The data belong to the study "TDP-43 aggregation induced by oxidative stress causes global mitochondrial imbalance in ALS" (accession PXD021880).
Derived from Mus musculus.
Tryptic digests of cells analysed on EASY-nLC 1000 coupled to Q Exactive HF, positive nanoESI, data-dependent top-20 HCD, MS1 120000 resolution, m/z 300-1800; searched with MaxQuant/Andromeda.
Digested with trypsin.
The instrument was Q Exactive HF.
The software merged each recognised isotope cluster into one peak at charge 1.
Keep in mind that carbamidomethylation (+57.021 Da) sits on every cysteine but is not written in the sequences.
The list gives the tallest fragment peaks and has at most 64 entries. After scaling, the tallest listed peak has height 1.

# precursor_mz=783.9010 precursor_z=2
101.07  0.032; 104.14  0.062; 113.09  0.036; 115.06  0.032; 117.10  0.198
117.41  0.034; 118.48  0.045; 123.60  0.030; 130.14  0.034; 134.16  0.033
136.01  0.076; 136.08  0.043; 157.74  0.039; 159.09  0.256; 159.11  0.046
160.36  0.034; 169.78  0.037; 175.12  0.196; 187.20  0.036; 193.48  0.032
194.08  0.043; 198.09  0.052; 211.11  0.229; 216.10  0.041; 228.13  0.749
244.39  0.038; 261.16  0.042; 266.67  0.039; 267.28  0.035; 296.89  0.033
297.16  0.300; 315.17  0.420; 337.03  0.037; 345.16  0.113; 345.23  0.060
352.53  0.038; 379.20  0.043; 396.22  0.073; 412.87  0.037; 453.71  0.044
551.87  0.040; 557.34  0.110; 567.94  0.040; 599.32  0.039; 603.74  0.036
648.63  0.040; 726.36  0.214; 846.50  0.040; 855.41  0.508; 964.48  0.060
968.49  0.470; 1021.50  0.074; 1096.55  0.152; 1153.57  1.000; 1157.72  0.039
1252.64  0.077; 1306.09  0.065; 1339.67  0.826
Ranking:
* VQSVGQIESYMAVR (prob. 99%)
Modifications: none | Chemical formula: C67H111N19O22S | Calculated monoisotopic mass: 1565.7872 Da | Source protein: U3 small nucleolar RNA-associated protein NOL7 (Nol7, Q9D7Z3) | Protein positions: 158-171 | Stretches of unproven order: V1-Q2, S9-M11, A12-V13
Identified fragments: y1 (175.12), y3 (345.23), y6 (726.36), y7 (855.41), y8 (968.49), y9 (1096.55), y10 (1153.57), y11 (1252.64), y12 (1339.67), b2 (228.13), b3 (315.17), b6 (599.32), b2-NH3 (211.11), b3-H2O (297.16), b4-H2O (396.22), internal QS-H2O (198.09), internal QS (216.10), imm Q (101.07), imm Y (136.08)